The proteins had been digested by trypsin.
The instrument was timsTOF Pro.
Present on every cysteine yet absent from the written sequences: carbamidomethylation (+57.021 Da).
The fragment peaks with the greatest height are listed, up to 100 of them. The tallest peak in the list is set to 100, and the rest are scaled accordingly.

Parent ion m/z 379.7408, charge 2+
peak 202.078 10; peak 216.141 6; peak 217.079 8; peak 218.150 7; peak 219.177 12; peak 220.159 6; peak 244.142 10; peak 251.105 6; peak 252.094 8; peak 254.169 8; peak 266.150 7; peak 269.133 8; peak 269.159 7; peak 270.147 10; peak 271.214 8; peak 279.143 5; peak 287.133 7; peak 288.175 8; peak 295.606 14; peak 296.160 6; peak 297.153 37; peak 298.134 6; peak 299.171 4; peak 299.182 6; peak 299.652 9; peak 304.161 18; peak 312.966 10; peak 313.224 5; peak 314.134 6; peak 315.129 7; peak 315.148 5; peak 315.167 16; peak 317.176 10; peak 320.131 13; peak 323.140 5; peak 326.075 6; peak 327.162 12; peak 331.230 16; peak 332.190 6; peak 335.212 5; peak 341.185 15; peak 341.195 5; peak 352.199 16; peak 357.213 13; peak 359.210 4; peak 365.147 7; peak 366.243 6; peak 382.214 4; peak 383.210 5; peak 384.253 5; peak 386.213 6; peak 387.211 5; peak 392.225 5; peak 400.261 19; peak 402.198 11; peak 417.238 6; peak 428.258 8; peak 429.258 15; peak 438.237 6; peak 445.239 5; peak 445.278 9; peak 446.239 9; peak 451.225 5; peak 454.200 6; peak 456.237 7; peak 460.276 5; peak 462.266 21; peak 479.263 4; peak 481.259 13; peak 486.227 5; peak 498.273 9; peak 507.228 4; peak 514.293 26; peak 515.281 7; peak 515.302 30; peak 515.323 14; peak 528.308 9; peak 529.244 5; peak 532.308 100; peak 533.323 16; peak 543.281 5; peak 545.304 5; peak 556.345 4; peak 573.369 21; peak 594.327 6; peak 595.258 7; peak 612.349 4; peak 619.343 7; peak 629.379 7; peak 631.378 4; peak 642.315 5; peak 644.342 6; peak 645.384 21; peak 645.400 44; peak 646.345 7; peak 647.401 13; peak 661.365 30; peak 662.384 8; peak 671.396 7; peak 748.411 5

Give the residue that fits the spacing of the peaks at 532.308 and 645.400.
For a gap of 113.092, the match is leucine or isoleucine (L/I), with residue mass 113.084.

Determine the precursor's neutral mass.
The neutral mass is 757.467 Da, from (m/z − 1.00728) × 2.

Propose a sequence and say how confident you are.
LISNLAK
Confidence: good, 95%

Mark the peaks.
218.15 (y2) | 299.17 (internal NLA) | 313.22 (y3-H2O) | 315.17 (internal ISN) | 331.23 (y3) | 428.26 (b4) | 445.28 (y4) | 514.29 (y5-H2O) | 515.28 (y5-NH3) | 532.31 (y5) | 645.40 (y6)

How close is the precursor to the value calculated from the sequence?
Theoretical m/z 379.7422; mass error -3.6 ppm.